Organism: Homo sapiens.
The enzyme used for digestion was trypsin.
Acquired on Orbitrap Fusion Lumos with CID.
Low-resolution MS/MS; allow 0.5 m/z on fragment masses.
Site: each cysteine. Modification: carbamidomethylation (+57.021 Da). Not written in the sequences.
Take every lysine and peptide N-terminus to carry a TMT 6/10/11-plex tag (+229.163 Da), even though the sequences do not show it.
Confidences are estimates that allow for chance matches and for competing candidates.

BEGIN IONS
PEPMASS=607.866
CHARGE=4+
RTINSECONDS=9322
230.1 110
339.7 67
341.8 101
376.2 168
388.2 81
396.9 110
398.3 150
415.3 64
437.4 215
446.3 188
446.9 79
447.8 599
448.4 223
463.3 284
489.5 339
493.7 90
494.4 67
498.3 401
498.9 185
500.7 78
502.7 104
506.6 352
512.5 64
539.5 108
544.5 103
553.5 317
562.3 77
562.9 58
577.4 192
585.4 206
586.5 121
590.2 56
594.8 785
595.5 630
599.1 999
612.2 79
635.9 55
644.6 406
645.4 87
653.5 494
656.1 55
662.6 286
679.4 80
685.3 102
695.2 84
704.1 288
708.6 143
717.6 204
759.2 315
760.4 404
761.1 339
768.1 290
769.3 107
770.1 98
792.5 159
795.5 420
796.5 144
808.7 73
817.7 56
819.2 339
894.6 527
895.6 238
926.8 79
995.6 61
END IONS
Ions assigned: 339.7 -> y4++, 376.2 -> y1, 396.9 -> y5++, 446.3 -> y2-NH3 or y6++, 463.3 -> y2, 553.5 -> y8++, 577.4 -> y3, 585.4 -> b3, 612.2 -> b9++, 653.5 -> y10++, 662.6 -> b10++, 704.1 -> b11-H2O++, 717.6 -> y11++, 768.1 -> y12++, 792.5 -> y5, 795.5 -> b5, 796.5 -> b5 13C, 808.7 -> y13-H2O++, 817.7 -> y13++, 819.2 -> b13++, 894.6 -> b6, 895.6 -> b6 13C, 926.8 -> b15++, 995.6 -> b7
ID: LLEPLVTQVTTLVNTNSK
Confidence: fairly high
Modifications: only the fixed ones
Monoisotopic mass: 2427.4354 Da
Cleavages seen: 12 of 17
Protein match: Catenin alpha-1 (CTNNA1, P35221)
Location: 28-45
Organism: Homo sapiens
Measured neutral mass: 2427.435 Da